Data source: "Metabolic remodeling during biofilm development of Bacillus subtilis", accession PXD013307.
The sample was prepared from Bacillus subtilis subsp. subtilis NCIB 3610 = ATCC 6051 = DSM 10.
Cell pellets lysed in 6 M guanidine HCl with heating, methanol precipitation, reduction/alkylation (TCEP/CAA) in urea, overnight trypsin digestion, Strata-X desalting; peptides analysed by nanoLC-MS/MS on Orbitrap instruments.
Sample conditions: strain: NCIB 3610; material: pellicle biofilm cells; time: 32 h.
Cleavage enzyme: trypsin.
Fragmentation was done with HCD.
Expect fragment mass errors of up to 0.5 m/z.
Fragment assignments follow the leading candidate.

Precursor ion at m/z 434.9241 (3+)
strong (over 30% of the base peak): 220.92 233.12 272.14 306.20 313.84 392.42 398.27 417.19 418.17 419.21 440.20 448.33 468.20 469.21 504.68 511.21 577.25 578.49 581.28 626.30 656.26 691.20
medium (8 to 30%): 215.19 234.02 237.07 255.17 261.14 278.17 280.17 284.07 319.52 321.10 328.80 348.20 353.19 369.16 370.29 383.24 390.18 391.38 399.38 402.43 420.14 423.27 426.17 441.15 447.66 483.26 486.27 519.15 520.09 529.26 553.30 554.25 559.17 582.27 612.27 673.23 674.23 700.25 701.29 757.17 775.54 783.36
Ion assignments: {"b8^2+": 392.42, "y3": 419.21, "y5": 577.25, "b4": 398.27, "y2": 306.20, "y6": 691.20, "b5": 511.21, "y4": 520.09, "y3 iso1": 420.14, "b8": 783.36, "b6": 612.27}
Peptide call: KVAVLTNGTLMR
Posterior probability: 0.99
Calculated mass: 1301.7489 Da | Precursor mass error: +1.2 ppm | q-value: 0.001 | Source protein: Antilisterial bacteriocin subtilosin biosynthesis protein AlbA (albA, P71011) | Position in protein: 194-205 | Observed mass: 1301.750 Da | Stretches of unproven order: K1-V4, M11-R12